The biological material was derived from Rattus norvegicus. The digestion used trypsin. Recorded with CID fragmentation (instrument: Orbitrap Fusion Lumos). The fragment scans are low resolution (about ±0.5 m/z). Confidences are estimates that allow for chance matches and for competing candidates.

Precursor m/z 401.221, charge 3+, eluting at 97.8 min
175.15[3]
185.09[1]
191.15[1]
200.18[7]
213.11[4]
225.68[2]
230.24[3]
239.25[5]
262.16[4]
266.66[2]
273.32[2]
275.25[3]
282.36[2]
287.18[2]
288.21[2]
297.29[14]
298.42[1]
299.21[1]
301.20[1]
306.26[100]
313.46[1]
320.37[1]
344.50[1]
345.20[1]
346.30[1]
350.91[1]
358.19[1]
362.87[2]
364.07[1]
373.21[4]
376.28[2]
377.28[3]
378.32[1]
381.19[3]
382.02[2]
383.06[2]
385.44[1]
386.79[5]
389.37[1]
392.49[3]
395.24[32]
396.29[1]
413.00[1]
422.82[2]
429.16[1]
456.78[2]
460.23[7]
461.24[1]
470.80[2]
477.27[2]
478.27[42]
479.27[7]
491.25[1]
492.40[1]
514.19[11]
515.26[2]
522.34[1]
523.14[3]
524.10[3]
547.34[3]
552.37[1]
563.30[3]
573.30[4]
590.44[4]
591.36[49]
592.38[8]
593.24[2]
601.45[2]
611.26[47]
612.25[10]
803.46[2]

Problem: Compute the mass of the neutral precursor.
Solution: It is 1200.641 Da, since (m/z − 1.00728) × 3 gives that value.

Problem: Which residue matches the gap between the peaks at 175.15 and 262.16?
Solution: Spacing 87.01 -> serine (S), residue mass 87.03.

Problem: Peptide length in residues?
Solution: Residue count: 8.

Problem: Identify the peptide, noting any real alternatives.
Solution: (tmt)-FTIPDHSR
Certainty: 0.99

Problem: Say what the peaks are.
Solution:
175.15 y1
200.18 y3 2+
262.16 y2
297.29 y5-H2O 2+
306.26 y5 2+
377.28 b1
381.19 y3-H2O
395.24 p-H2O 3+
460.23 b2-H2O
461.24 b2-H2O 13C
478.27 b2
479.27 b2 13C
514.19 y4
515.26 y4 13C
563.30 a3
591.36 b3
592.38 b3 13C
611.26 y5
612.25 y5 13C
803.46 b5

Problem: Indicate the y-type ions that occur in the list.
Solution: y1, y2, y3, y4 and y5.

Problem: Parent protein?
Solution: Enoyl-CoA delta isomerase 1, mitochondrial (Eci1, P23965), residues 231 to 238; number of other genes with the same peptide: 1.

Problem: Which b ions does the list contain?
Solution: b1, b2, b3 and b5.

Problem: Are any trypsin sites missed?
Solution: Zero.